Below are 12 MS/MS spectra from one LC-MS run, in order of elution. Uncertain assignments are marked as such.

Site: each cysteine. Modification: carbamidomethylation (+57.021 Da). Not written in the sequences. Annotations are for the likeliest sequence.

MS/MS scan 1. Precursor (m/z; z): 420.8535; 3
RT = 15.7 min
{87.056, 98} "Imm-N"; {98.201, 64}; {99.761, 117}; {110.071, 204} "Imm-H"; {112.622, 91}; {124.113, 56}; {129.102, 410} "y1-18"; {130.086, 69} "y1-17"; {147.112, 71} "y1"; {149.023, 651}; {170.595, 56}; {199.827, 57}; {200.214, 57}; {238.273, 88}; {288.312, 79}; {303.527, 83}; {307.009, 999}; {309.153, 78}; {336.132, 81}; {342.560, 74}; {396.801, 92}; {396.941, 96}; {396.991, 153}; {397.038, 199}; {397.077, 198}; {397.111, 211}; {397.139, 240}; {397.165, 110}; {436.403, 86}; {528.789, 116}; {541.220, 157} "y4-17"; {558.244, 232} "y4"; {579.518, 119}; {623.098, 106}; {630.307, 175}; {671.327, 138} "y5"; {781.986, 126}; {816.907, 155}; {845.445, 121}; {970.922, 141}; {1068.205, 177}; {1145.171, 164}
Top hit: VDNM[Oxidation]NLCNHK (prob. 85%)
Mods: oxidation on M4
Monoisotopic mass: 1259.5387 Da
Cleavages seen: 3 of 9
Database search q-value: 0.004
Protein: (Dihydro)ceramide Synthase (LAG1) (A0A3Q0KKF1)
Position in protein: 392-401
Organism: Schistosoma mansoni
Precursor neutral mass: 1259.539 Da

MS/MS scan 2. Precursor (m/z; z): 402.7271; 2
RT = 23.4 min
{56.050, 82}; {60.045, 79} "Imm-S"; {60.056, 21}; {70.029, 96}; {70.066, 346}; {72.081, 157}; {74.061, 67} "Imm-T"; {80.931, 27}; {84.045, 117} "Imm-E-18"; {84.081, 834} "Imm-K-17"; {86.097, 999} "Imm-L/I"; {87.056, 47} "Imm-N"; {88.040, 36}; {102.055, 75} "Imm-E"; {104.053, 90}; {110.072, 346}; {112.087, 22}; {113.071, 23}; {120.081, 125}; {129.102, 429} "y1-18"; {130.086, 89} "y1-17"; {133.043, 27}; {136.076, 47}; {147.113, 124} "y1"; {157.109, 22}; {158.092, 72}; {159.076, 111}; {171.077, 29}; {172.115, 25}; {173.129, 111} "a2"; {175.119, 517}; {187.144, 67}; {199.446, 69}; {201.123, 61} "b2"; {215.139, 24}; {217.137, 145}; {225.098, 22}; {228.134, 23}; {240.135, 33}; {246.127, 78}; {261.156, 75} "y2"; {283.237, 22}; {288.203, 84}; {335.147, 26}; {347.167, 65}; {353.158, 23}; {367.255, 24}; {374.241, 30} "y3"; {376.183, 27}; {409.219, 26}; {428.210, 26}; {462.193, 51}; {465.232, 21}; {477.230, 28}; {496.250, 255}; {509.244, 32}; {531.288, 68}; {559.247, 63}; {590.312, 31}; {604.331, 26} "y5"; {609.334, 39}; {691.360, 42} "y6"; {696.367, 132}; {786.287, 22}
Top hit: LSTELNK (prob. 35%); ISTELNK (prob. 35%); ITITNDK (prob. 15%)
Precursor neutral mass: 803.440 Da
Probably co-isolated: KEGGHSLSSFR (3+, m/z 402.21): y1 175.119, y3 409.219, y4 496.250, b5 509.244, y5 609.334, y6 696.367

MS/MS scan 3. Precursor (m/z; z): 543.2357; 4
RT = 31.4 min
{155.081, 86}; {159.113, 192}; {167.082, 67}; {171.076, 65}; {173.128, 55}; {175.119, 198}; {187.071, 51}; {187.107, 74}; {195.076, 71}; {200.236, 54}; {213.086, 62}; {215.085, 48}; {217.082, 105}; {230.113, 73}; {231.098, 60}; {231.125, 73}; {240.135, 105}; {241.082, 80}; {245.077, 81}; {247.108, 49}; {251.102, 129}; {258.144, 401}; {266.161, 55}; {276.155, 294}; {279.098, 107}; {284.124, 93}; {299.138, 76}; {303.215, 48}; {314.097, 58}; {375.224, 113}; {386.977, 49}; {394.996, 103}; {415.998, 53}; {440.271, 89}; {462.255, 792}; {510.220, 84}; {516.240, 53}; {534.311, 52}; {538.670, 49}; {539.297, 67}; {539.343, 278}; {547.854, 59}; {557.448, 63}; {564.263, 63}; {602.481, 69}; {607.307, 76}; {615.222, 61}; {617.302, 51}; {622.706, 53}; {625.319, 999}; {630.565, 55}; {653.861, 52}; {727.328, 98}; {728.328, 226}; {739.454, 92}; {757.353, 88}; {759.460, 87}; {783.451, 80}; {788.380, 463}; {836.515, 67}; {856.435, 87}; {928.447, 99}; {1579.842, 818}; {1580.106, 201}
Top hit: no confident match
Precursor neutral mass: 2168.914 Da

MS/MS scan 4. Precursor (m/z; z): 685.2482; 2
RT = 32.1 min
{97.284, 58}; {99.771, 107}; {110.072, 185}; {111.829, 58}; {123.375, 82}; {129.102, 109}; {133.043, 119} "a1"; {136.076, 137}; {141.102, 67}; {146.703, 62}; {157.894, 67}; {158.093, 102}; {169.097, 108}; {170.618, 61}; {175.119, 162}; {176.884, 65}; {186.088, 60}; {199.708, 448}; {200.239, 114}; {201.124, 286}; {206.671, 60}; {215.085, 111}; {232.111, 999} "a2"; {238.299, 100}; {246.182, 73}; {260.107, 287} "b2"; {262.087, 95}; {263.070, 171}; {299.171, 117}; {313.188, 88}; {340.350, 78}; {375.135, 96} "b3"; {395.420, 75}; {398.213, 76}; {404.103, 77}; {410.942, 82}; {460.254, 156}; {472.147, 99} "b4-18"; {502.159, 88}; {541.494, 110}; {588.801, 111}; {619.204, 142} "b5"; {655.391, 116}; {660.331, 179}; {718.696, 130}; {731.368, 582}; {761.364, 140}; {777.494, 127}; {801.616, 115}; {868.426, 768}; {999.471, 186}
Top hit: CVDDEQNM[Oxidation]DLD (prob. 35%)
Precursor neutral mass: 1368.482 Da
Probably co-isolated: LANAMHAAELGDR (2+, m/z 684.84): y1 175.119, b3 299.171, y4 460.254, y6 660.331, y7 731.368, y8 868.426, y9 999.471

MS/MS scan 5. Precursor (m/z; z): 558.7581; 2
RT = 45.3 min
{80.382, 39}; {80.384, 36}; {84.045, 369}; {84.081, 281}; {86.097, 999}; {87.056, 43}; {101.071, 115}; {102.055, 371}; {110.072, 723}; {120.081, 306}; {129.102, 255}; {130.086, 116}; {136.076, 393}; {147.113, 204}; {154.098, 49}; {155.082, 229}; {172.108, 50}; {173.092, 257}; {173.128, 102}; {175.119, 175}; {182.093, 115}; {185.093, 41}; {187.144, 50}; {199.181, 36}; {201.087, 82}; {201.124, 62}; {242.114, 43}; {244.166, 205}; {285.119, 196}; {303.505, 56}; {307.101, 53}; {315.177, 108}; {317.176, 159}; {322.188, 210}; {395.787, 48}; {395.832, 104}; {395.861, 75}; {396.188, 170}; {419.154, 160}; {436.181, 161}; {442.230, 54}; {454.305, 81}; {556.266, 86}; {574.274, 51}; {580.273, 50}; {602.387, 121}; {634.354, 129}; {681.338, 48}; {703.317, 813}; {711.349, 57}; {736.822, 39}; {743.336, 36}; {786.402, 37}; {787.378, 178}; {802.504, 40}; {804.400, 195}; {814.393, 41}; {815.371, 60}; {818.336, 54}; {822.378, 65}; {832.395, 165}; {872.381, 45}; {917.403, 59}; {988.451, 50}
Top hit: unassigned
Precursor neutral mass: 1115.502 Da

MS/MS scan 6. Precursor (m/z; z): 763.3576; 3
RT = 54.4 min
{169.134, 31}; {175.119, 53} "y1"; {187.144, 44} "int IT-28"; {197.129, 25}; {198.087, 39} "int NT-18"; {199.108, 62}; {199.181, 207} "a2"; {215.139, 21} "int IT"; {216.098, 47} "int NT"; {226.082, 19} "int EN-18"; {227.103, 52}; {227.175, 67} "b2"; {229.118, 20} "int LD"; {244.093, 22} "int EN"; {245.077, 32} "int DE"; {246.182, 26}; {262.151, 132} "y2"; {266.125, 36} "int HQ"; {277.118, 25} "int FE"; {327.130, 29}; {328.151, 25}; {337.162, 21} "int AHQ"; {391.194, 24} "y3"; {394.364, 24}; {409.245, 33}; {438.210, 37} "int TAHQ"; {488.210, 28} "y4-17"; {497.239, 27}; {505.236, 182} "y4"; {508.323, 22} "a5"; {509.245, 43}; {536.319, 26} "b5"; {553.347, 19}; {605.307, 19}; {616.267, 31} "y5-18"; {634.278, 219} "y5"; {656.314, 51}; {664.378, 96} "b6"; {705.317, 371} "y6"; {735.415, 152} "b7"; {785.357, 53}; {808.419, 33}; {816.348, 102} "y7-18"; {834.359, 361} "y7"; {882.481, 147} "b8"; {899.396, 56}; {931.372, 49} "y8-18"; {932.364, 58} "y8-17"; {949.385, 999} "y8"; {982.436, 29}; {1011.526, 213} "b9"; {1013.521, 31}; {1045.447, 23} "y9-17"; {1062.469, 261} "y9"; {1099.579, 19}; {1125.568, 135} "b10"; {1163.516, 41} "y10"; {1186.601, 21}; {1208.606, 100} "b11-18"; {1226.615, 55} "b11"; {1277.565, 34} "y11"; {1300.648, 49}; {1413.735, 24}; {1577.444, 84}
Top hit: LITAHQAFENTLDEAENESR (prob. 90%)
Mods: none
Monoisotopic mass: 2287.0717 Da
Cleavages seen: 16 of 19
Precursor neutral mass: 2287.051 Da
Probably co-isolated: VPETFETALNSYKENGVYVK (3+, m/z 763.39): b2 197.129, y2 246.182, y3 409.245, y7 808.419, y9 1099.579, y11 1300.648, y12 1413.735

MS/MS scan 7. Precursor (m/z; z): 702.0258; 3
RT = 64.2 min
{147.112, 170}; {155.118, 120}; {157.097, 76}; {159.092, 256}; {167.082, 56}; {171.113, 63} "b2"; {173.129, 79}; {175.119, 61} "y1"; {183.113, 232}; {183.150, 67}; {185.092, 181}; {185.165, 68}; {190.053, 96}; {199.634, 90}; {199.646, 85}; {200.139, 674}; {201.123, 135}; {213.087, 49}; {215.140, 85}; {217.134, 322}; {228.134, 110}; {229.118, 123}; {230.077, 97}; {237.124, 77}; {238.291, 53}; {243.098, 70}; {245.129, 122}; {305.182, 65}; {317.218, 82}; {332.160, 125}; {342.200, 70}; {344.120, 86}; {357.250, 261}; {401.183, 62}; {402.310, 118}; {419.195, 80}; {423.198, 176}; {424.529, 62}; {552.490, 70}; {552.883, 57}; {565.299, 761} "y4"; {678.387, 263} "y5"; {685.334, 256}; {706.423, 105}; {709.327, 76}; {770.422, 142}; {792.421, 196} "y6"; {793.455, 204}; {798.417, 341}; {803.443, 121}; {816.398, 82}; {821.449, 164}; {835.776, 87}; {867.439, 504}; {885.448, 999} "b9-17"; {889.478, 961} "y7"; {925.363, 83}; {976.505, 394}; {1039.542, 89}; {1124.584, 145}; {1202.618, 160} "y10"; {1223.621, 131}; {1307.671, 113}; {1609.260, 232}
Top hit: VASQQLSTSESPPNLNYIR (prob. 90%)
Mods: none
Monoisotopic mass: 2103.0596 Da
Cleavages seen: 7 of 18
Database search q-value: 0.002
Precursor neutral mass: 2103.056 Da

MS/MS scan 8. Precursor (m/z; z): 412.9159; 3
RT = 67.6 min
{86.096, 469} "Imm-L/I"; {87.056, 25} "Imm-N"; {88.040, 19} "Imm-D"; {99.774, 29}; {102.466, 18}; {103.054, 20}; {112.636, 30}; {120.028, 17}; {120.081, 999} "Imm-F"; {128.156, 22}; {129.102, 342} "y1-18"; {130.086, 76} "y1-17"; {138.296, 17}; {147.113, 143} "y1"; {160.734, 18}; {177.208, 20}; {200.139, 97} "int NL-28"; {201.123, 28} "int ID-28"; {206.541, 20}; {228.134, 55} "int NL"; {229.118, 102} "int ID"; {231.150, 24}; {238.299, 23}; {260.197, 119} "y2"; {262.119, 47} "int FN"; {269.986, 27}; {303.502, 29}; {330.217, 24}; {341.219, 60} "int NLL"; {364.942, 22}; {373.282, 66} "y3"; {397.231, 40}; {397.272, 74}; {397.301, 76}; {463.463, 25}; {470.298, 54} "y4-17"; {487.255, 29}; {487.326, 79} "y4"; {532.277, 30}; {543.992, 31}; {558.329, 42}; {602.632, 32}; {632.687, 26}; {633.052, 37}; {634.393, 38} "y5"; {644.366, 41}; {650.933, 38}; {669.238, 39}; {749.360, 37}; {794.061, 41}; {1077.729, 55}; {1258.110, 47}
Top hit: VKIDFFNLLK (prob. 95%)
Mods: none
Monoisotopic mass: 1235.7278 Da
Cleavages seen: 5 of 9
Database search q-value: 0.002
Precursor neutral mass: 1235.726 Da

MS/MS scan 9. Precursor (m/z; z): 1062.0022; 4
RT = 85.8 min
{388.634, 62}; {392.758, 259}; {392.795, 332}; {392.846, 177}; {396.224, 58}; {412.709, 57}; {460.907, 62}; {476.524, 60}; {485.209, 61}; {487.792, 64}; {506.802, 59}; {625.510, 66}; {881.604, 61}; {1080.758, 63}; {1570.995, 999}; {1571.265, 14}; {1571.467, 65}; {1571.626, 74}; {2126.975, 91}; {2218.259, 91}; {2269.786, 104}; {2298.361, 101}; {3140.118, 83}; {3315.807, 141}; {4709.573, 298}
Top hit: unassigned
Precursor neutral mass: 4243.980 Da

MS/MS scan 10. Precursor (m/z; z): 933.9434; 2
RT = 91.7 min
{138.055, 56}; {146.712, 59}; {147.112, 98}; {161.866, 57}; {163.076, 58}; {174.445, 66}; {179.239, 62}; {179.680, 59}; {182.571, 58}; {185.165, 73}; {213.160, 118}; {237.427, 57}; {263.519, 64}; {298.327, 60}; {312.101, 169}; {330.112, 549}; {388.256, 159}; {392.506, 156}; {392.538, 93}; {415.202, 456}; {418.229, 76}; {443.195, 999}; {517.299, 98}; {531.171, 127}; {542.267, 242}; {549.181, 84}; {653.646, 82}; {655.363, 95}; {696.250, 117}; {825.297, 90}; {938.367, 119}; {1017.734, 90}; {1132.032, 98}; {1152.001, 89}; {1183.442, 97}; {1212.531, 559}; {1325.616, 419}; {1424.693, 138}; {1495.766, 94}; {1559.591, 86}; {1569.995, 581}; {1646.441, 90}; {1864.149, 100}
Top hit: unidentified
Precursor neutral mass: 1865.872 Da

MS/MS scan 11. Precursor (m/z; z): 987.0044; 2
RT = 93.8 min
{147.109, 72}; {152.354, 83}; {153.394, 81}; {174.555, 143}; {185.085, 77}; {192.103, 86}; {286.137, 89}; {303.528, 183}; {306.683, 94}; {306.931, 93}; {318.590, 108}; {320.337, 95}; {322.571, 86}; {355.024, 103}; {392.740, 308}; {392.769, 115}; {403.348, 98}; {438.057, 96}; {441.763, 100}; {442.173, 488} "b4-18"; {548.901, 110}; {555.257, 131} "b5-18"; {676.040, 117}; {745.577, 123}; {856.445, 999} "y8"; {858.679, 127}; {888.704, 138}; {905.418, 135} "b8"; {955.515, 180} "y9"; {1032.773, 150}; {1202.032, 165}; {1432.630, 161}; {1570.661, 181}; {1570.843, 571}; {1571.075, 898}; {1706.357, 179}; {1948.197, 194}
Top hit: [Gln->pyro-Glu]-QFNSLFQGLVPWGAAAQR (prob. 60%)
Precursor neutral mass: 1971.994 Da

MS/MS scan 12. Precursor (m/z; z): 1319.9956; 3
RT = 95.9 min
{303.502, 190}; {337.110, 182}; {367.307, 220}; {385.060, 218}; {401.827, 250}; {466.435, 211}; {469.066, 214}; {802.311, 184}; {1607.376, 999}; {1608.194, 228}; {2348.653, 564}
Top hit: not identified
Precursor neutral mass: 3956.965 Da

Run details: In terms of species, the sample is from Schistosoma mansoni. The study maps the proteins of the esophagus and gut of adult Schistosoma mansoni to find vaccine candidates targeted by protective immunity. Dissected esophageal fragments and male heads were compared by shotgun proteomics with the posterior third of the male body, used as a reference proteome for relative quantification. Sample conditions: material: esophageal fragment; time: adult, 45 days after mouse infection. Digested with trypsin.